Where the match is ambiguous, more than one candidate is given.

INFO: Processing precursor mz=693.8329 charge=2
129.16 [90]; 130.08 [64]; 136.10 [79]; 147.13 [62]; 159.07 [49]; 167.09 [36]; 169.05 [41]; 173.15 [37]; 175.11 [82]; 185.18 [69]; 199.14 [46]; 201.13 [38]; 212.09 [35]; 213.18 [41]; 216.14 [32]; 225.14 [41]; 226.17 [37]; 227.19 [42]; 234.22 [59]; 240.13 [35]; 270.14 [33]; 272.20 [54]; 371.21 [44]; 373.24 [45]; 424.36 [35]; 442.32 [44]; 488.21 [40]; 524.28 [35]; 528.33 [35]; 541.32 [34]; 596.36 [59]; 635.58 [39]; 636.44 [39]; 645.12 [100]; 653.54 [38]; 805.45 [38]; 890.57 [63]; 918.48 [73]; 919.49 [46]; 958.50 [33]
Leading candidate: RFS(ph)DFLGLHSK
Reliability: 99%
PTMs: phosphorylation on S3
Chemical formula: C60H92N17O19P
Calculated monoisotopic mass: 1385.6493 Da
Precursor error: +1.4 ppm
Protein's organism: Mus musculus
Measured neutral mass: 1385.651 Da
Residues the ladder does not order: R1-L6, G7-L8
Peak labels: 147.13 -> y1; 234.22 -> y2; 371.21 -> y3; 541.32 -> y5; 373.24 -> b3-98; 488.21 -> b4-98; 805.45 -> b7-98; 918.48 -> b8-98; 528.33 -> b9-98^2; 129.16 -> a1 or y1-18; 645.12 -> precursor-98^2; 919.49 -> b8-98 M+1

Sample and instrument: Sample from Mus musculus. The instrument used was Orbitrap Fusion Lumos. The fragment scans are low resolution (about ±0.5 m/z).